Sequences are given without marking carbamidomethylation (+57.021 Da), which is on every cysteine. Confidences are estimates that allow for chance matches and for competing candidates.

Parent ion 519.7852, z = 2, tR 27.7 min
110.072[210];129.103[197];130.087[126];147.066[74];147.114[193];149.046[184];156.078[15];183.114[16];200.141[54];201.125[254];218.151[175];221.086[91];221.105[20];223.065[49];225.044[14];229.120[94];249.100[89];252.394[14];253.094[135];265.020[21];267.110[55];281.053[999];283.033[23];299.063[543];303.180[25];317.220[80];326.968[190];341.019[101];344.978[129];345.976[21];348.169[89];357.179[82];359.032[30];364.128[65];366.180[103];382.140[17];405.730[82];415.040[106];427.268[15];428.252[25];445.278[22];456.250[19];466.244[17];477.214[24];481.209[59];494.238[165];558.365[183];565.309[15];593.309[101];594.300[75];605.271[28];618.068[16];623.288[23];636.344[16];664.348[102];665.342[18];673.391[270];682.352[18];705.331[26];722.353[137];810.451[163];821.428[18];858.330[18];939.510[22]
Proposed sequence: VQ[+0.9840]HDLQVAK [almost certain]
Mods: deamidation on Q2
Chemical formula: C45H75N13O15
Theoretical neutral mass: 1037.5506 Da
Precursor mass error: +5.1 ppm
From protein: Coiled-coil domain-containing protein 50 (CCDC50, Q8IVM0)
Location: 52-60
Species: Homo sapiens
Measured neutral mass: 1037.556 Da
Residues the ladder does not order: V1-Q2
Explained peaks: {"110.072": "Imm-H", "129.103": "y1-H2O", "130.087": "y1-NH3", "147.114": "y1", "200.141": "y2-H2O", "201.125": "a2", "218.151": "y2", "229.120": "b2", "317.220": "y3", "348.169": "b3-H2O", "357.179": "DLQ internal", "366.180": "b3", "382.140": "Q[+0.9840]HD internal", "405.730": "y7 2+", "427.268": "y4-H2O", "428.252": "y4-NH3", "445.278": "y4", "456.250": "DLQV internal", "481.209": "b4", "494.238": "HDLQ internal", "558.365": "y5", "673.391": "y6", "705.331": "b6-NH3", "722.353": "b6", "810.451": "y7", "821.428": "b7"}

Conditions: Source species: Homo sapiens. The technique used to fragment the peptides was HCD.